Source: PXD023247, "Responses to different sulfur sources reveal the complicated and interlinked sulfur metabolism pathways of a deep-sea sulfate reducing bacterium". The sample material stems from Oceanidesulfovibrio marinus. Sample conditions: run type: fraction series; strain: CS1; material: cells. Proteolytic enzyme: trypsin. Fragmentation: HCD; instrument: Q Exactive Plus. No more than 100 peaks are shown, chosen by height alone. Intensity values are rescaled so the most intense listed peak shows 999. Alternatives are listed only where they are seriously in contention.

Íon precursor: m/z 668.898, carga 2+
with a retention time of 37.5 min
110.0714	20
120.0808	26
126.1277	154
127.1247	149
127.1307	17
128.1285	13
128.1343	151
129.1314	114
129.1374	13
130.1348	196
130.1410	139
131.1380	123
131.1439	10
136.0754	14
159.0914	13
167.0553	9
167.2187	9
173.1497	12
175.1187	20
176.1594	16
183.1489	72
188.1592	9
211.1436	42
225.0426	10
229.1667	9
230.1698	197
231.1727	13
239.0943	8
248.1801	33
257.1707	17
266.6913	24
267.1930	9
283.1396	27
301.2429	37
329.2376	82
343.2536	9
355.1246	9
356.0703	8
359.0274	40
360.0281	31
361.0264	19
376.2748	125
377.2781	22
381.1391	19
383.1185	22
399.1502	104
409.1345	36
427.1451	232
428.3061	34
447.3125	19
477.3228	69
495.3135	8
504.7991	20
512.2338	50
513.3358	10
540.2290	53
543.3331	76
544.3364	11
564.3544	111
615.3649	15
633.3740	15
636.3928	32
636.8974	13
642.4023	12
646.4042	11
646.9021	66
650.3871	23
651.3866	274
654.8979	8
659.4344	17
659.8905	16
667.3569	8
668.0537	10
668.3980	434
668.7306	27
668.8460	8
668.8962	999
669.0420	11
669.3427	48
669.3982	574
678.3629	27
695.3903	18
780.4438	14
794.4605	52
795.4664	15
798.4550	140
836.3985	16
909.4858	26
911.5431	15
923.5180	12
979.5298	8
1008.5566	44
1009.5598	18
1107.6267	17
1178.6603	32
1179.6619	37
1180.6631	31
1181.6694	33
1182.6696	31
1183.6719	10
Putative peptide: [TMT6plex]-VVDVW[Dioxidation]TK[TMT6plex] 90%
Modified residues: a TMT 6/10/11-plex tag on the N-terminus, dioxidation on W5 and a TMT 6/10/11-plex tag on K7 | Bond coverage: 6 of 6 | Protein: DNA-directed RNA polymerase subunit beta' (rpoC, A0A6P1ZI03) | Residues: 675-681 | Species: Oceanidesulfovibrio marinus | Observed mass: 1335.781 Da
Annotation: tag reporter (126.1277) | tag reporter (127.1247) | tag reporter (127.1307) | tag reporter (128.1285) | tag reporter (128.1343) | tag reporter (129.1314) | tag reporter (129.1374) | tag reporter (130.1348) | tag reporter (130.1410) | tag reporter (131.1380) | tag reporter (131.1439) | Imm-W (159.0914) | cleaved tag (230.1698) | cleaved tag 13C (231.1727) | a1+ (301.2429) | b1+ (329.2376) | y1+ (376.2748) | y1+ 13C (377.2781) | b2+ (428.3061) | y2+ (477.3228) | b3+ (543.3331) | b3+ 13C (544.3364) | b4+ (642.4023) | precursor-H2O++ (659.8905) | precursor++ (668.8962) | precursor++ 13C (669.3982) | y3-NH3+ (678.3629) | y3+ (695.3903) | y4+ (794.4605) | y4+ 13C (795.4664) | y5+ (909.4858) | y6+ (1008.5566) | y6+ 13C (1009.5598)